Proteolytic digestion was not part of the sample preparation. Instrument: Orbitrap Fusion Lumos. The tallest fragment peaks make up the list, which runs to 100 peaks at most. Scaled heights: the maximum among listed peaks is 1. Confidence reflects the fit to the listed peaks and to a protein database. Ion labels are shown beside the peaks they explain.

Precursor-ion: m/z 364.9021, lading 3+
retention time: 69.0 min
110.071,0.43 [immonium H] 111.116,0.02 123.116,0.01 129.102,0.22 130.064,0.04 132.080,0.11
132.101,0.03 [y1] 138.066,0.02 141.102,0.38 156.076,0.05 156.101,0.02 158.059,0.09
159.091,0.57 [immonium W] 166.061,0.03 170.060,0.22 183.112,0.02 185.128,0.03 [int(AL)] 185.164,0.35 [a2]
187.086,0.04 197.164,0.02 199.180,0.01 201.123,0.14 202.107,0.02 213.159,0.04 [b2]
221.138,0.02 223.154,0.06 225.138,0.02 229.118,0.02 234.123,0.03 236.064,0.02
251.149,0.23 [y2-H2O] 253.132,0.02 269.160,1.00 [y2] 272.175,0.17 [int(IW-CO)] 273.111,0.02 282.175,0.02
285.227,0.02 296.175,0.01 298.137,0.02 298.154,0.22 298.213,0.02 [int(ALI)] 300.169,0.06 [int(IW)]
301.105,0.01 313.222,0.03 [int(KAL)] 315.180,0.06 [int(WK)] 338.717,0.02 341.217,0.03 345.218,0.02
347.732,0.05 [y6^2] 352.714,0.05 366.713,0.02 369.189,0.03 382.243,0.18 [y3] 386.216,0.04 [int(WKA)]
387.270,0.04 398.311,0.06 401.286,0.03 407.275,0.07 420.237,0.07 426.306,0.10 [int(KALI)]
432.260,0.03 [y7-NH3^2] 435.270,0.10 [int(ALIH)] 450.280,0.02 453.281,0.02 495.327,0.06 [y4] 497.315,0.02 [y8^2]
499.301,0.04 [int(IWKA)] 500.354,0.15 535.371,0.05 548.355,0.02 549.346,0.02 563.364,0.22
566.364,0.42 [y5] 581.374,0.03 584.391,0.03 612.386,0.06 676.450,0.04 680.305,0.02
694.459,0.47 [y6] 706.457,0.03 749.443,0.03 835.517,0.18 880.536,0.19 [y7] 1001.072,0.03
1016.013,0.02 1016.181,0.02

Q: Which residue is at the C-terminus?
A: L/I, leucine or isoleucine.

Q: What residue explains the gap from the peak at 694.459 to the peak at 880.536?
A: Gap 186.077: tryptophan (W), residue mass 186.079.

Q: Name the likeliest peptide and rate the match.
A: VIWKALIHL
P(correct): 99%
Could also be: none in contention